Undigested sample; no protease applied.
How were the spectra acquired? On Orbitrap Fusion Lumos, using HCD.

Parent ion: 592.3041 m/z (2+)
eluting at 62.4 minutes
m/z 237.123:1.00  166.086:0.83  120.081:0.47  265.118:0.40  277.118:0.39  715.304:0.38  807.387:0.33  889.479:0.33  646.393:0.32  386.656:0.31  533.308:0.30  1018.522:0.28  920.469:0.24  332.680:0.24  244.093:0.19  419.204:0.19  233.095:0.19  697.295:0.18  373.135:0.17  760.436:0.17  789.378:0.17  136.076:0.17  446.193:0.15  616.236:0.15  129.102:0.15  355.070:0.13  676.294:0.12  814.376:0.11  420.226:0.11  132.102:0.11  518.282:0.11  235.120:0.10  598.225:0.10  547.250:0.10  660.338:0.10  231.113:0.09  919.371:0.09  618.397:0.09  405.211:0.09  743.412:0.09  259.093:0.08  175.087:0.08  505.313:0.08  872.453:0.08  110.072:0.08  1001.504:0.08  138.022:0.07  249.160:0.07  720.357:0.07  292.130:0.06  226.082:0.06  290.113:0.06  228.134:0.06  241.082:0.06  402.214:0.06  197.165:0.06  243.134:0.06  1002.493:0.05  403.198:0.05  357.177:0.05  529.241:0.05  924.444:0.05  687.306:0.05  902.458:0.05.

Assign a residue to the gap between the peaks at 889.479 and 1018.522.
The difference is 129.043, which corresponds to glutamate (E), residue mass 129.043.

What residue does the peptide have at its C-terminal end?
Residue: phenylalanine (F).

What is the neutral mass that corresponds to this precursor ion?
Evaluating 2 × (m/z − 1.00728) gives 1182.594 Da.

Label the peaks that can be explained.
166.09 = y1+, 420.23 = b3+, 533.31 = b4+, 646.39 = b5+, 760.44 = b6+, 889.48 = b7+, 1018.52 = b8+, 277.12 = y2-H2O+, 402.21 = b3-H2O+, 403.20 = b3-NH3+, 743.41 = b6-NH3+, 872.45 = b7-NH3+, 1001.50 = b8-NH3+, 505.31 = a4+, 618.40 = a5+, 357.18 = INE internal, 373.14 = NEE internal, 405.21 = YQI internal, 120.08 = immonium F, 136.08 = immonium Y

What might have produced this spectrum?
KYQIINEEF
Match confidence: firm

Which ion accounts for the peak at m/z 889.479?
The peak at m/z 889.479 belongs to b7+, i.e. the first 7 residues (KYQIINE), charge 1+.